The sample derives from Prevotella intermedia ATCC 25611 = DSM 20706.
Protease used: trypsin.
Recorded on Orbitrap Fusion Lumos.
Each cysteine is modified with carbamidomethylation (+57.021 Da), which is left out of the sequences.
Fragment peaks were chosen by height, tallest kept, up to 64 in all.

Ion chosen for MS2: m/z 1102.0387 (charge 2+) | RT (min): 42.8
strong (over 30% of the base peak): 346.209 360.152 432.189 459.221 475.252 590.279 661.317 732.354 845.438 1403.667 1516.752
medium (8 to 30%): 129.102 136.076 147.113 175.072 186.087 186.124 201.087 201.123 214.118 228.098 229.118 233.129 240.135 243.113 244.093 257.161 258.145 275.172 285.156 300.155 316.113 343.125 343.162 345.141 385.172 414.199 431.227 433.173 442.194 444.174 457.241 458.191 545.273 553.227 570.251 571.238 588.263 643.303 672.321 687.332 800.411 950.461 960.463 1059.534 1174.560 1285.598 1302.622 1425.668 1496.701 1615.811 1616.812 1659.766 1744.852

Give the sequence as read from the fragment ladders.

For the precursor at m/z 1102.0387 in charge state 2+, the neutral mass is 2202.063 Da.

y ladder, starting at 19.018 for water plus a proton, read from the C-terminus:
y1 147.113: +128.095 = K
y2 275.172: +128.059 = Q
y3 346.209: +71.037 = A
y4 475.252: +129.043 = E
y5 590.279: +115.027 = D
y6 661.317: +71.038 = A
y7 732.354: +71.037 = A
y8 845.438: +113.084 = L/I
y9 960.463: +115.025 = D
y10 1059.534: +99.071 = V
y11 1174.560: +115.026 = D
y12 1302.622: +128.062 = Q
y13 1403.667: +101.045 = T
y14 1516.752: +113.085 = L/I
y15 1615.811: +99.059 = V
y16 1744.852: +129.041 = E
Step from the final y ion to the whole peptide (MH+): 458.22 = a gap (residues unknown)

b series, N-terminal residue first, counted from a proton (1.007):
b2 175.072: +174.065 = perhaps S + S
b4 360.152: +185.080 = perhaps A + N, or G + Q (order unknown)
b5 459.221: +99.069 = V
b6 588.263: +129.042 = E
b7 687.332: +99.069 = V
b8 800.411: +113.079 = L/I

The steps fix [174.065 Da][185.080 Da]VEVLTQDVDLAADEAQK, where a mass stands for residues that they leave open. Read L as L or I.

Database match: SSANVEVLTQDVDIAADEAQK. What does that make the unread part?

SS weighs 174.064, for the gap of 174.065.
AN weighs 185.080, for the gap of 185.080.
Its calculated mass is 2202.065 Da, and the precursor gives 2202.063.

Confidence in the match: 0.99
What each peak is:
590.28 y5
732.35 y7
475.25 y4
661.32 y6
1403.67 y13
346.21 y3
845.44 y8
1516.75 y14
360.15 b4
459.22 b5
687.33 b7
960.46 y9
442.19 b5-NH3
1174.56 y11
1059.53 y10
414.20 internal-ANVE
228.10 b3-H2O
147.11 y1
588.26 b6
214.12 internal-NV
343.16 internal-NVE
129.10 y1-H2O
229.12 internal-VE
1302.62 y12
571.24 b6-NH3
186.09 internal-AN
1616.81 y15 isotope
244.09 internal-QD
300.16 internal-DIA
1285.60 y12-NH3
1744.85 y16
285.16 internal-ANV
345.14 internal-TQD
431.23 a5
175.07 b2
201.09 internal-EA
275.17 y2
457.24 y4-H2O
1615.81 y15
258.15 y2-NH3
257.16 y2-H2O
570.25 b6-H2O
458.19 internal-QDVD
201.12 internal-VE-CO
800.41 b8
444.17 internal-DEAQ
316.11 internal-ADE
343.13 b4-NH3
643.30 y6-H2O
186.12 internal-NV-CO